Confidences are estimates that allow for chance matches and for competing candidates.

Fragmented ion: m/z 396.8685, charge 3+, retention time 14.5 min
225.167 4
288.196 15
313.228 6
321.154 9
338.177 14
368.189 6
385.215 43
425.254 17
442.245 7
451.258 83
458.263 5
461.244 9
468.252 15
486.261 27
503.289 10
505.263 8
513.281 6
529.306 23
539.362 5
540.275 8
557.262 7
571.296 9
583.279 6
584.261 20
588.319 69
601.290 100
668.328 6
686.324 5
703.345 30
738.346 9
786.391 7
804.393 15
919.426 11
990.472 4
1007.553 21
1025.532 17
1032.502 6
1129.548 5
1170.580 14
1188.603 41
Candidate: RLDTDHLRY
Estimated confidence: 90%
Modified residues: none; Calculated monoisotopic mass: 1187.6047 Da; Precursor error: -17.7 ppm; Cleavages seen: 7 of 8; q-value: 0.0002; Source protein: Arf-GAP with Rho-GAP domain, ANK repeat and PH domain-containing protein 1 (ARAP1, Q96P48); Position in protein: 351-359
Marked peaks: {"y2-NH3": 321.154, "y2": 338.177, "b3-NH3": 368.189, "b3": 385.215, "y3": 451.258, "a4": 458.263, "b4-H2O": 468.252, "b4": 486.261, "y4-NH3": 571.296, "b5-H2O": 583.279, "b5-NH3": 584.261, "y4": 588.319, "b5": 601.290, "y5-NH3": 686.324, "y5": 703.345, "b6": 738.346, "y6-H2O": 786.391, "y6": 804.393, "y7": 919.426, "y8": 1032.502, "p": 1188.603}

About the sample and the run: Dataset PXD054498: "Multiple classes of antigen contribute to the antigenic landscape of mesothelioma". Source organism: Homo sapiens. Protease digestion: not performed. Instrument for these spectra: Bruker Daltonics timsTOF series.